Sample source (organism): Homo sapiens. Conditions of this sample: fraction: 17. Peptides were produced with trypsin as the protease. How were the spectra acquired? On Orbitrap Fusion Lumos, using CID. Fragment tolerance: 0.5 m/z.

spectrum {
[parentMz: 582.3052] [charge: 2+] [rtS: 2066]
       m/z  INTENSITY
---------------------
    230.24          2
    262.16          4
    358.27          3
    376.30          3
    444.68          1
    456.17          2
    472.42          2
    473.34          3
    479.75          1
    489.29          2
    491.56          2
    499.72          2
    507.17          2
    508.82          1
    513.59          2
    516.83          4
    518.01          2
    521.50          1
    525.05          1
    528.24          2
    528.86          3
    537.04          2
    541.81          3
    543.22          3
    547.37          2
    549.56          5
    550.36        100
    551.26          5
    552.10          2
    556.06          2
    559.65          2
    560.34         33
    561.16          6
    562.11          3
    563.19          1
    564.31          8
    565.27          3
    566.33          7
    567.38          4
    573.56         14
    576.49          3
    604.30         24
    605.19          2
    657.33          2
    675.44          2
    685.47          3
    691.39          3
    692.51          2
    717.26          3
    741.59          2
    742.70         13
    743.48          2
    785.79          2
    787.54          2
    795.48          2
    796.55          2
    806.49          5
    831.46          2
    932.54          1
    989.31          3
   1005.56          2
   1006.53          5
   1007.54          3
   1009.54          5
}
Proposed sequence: [+229.1629]-QMDLNTGR
Confidence: firm, 99%
Molecular formula: C44[13C]4H83N14[15N]O16S; Theoretical neutral mass: 1162.5967 Da; Error: -0.8 ppm; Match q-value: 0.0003; Observed mass: 1162.596 Da; Residues the ladder does not order: M2-D3, N5-G7
Annotation: 560.34 = y5, 604.30 = b3, 573.56 = precursor-18^2, 561.16 = y5 iso1, 806.49 = y7, 989.31 = b7, 543.22 = y5-17, 717.26 = b4, 358.27 = b1, 605.19 = b3 iso1, 472.42 = b2-17